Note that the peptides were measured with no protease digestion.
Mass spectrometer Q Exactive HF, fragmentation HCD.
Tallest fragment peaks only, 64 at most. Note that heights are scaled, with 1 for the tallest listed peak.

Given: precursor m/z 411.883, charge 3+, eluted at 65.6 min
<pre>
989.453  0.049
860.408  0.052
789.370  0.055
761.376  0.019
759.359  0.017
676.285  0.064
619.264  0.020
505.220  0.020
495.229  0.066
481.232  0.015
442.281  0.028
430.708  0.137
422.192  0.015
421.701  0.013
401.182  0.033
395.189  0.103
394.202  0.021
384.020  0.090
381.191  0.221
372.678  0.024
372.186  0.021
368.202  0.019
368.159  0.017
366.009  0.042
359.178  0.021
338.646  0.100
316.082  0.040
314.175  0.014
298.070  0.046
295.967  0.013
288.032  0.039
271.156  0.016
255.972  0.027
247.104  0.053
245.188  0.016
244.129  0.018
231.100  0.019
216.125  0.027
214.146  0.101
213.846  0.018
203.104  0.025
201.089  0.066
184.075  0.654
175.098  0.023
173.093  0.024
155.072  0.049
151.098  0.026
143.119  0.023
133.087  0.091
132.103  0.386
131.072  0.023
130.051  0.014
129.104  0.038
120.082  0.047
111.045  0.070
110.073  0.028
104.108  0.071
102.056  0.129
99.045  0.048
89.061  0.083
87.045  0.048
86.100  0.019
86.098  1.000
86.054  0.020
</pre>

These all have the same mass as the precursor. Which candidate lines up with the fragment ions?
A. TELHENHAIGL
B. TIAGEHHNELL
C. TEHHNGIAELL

C, sequence TEHHNGIAELL. Matched b and y ions by option: 3 for A, 6 for B and 14 for C.

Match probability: 99%
Fragment ions:
86.098  L/I immonium
132.103  y1
430.708  b8^2
102.056  E immonium
395.189  b7^2
338.646  b6^2
201.089  int. AE
495.229  b9^2
676.285  b6
789.370  b7
860.408  b8
989.453  b9
110.073  H immonium
203.104  a2
173.093  int. AE-CO
619.264  b5
505.220  b4
231.100  b2
761.376  a7
368.159  b3
245.188  y2
422.192  b8-NH3^2
314.175  int. IAE
421.701  b8-H2O^2